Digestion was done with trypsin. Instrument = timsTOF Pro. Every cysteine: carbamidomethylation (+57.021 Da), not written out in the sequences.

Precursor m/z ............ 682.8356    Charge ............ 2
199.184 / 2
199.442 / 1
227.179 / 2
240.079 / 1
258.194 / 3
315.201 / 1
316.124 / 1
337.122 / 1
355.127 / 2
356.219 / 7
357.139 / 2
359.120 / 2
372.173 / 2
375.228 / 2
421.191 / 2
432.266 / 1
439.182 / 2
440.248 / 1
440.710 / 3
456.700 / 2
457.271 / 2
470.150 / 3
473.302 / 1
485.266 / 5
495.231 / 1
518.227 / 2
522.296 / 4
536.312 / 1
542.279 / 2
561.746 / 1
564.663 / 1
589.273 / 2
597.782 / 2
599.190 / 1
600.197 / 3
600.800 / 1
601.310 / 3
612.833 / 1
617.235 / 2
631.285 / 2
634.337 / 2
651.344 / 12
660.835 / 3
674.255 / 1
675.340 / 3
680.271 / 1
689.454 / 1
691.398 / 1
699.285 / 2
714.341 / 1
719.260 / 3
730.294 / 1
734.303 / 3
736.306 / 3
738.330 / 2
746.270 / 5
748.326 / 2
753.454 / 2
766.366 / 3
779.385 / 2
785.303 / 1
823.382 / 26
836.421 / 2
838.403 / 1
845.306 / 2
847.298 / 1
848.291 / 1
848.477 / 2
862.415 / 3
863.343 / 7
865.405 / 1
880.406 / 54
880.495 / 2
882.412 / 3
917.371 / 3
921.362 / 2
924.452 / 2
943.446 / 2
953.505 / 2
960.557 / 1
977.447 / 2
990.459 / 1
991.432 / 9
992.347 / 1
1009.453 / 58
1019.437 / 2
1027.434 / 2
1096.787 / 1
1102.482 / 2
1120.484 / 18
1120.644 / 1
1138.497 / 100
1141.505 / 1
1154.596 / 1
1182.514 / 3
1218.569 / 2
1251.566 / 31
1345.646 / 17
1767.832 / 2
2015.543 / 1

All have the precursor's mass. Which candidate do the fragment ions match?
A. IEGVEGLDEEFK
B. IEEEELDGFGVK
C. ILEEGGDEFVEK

Candidate C. Matched b and y ion counts: 2 for A, 3 for B and 17 for C.

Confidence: high
Fragment annotation: a2 at 199.184, b2 at 227.179, b3 at 356.219, internal-EGGD at 359.120, y3 at 375.228, y8(2+) at 440.710, a4 at 457.271, b4 at 485.266, y4 at 522.296, b5 at 542.279, y5 at 651.344, b7 at 714.341, y6 at 766.366, y7 at 823.382, y8-18 at 862.415, y8 at 880.406, b9 at 990.459, y9-18 at 991.432, y9 at 1009.453, y10-18 at 1120.484, y10 at 1138.497, b11 at 1218.569, y11 at 1251.566